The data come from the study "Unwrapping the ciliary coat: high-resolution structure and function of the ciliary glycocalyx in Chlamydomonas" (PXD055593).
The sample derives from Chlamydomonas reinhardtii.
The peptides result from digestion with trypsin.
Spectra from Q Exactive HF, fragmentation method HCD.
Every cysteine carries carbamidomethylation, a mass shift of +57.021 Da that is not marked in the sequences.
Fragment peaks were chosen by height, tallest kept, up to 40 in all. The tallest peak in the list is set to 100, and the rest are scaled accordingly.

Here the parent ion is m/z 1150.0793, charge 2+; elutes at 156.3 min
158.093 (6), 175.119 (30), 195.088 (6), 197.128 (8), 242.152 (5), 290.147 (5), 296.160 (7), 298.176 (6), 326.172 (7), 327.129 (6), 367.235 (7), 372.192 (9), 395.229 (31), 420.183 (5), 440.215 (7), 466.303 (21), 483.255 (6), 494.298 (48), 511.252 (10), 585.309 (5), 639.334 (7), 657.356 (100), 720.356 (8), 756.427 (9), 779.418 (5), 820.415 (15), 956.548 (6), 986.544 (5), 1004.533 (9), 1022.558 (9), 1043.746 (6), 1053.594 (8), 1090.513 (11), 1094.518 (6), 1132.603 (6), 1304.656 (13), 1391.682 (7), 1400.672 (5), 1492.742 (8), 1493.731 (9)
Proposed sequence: [-17.0265]-QLFLQGHTSPITCIVTTEDR
Confidence in the match: fairly high, 90%
Modifications: cyclisation to pyroglutamate on the N-terminus | Elemental formula: C100H159N27O33S | Theoretical neutral mass: 2298.1314 Da | Explained intensity: 23% | Bond coverage: 8 of 19 | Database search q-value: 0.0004 | Measured neutral mass: 2298.144 Da | Order not fixed by the main ion series: Q1-F3, L4-H7, P10-I11, T12-I14, V15-E18
Peaks accounted for:
158.093 6 y1-NH3
175.119 30 y1
195.088 6 n/a
197.128 8 a2
242.152 5 n/a
290.147 5 y2
296.160 7 n/a
298.176 6 int. SPI
326.172 7 n/a
327.129 6 n/a
367.235 7 n/a
372.192 9 b3
395.229 31 n/a
420.183 5 n/a
440.215 7 n/a
466.303 21 n/a
483.255 6 n/a
494.298 48 n/a
511.252 10 n/a
585.309 5 int. PITCI
639.334 7 n/a
657.356 100 n/a
720.356 8 y6
756.427 9 n/a
779.418 5 n/a
820.415 15 n/a
956.548 6 n/a
986.544 5 n/a
1004.533 9 n/a
1022.558 9 n/a
1043.746 6 n/a
1053.594 8 n/a
1090.513 11 n/a
1094.518 6 y9
1132.603 6 n/a
1304.656 13 y11
1391.682 7 y12
1400.672 5 n/a
1492.742 8 y13
1493.731 9 n/a